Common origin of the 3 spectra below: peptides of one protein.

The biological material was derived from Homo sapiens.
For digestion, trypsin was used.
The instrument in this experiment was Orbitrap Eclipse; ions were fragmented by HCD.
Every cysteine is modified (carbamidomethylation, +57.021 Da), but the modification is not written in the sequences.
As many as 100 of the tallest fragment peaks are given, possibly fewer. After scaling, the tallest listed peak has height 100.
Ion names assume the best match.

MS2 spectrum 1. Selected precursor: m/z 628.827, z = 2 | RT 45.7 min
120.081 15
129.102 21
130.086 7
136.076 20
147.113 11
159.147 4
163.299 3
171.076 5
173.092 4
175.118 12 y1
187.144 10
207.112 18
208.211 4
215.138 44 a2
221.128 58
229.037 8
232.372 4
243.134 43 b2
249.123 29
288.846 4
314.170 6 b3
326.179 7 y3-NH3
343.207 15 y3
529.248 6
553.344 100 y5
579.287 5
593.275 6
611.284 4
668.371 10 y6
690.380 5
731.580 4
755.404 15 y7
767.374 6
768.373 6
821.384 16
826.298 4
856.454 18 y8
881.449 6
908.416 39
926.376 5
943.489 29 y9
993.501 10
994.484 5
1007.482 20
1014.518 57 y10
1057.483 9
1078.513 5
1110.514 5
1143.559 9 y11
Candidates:
- LEASTSDPLPAR: 99%

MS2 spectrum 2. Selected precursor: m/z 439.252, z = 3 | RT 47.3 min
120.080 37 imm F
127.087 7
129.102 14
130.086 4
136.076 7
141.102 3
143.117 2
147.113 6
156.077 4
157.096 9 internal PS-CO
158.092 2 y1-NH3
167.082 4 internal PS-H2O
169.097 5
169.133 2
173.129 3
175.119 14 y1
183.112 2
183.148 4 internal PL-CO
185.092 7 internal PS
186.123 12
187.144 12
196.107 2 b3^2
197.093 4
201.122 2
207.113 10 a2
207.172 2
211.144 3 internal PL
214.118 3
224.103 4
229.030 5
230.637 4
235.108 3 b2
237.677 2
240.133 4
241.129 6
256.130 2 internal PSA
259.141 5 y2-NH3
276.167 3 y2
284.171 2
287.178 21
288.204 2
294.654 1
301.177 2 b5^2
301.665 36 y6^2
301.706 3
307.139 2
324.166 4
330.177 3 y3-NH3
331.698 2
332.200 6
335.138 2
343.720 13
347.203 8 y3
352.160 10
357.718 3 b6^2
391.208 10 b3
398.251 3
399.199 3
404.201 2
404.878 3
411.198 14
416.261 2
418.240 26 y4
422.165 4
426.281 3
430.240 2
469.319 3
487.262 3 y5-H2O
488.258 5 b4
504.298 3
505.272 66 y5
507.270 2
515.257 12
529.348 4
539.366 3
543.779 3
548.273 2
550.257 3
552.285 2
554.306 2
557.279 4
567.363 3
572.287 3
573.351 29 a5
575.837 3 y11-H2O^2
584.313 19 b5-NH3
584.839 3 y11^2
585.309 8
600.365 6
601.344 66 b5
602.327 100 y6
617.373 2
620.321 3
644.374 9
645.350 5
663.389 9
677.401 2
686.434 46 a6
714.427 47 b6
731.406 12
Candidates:
- FSRPLLPSAATR: 99%

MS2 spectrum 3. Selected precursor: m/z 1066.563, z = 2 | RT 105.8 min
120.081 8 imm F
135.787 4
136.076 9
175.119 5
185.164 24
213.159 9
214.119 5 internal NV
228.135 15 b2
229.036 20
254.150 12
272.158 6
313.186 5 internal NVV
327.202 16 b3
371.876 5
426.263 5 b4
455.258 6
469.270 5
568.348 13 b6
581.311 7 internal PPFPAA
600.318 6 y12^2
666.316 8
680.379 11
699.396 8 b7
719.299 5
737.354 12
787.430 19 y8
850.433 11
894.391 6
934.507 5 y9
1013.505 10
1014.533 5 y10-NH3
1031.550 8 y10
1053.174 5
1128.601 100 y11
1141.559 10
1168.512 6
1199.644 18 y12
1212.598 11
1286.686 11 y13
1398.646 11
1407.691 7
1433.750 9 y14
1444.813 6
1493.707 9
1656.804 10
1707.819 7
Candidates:
- INVVAAMFSAPPFPAAVSSQK: 99%

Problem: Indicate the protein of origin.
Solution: PH and SEC7 domain-containing protein 1 (PSD, A5PKW4).

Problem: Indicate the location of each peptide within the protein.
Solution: LEASTSDPLPAR (151-162), INVVAAMFSAPPFPAAVSSQK (864-884), FSRPLLPSAATR (886-897).

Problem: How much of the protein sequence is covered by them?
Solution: Covered residues: 45/1024 (4%).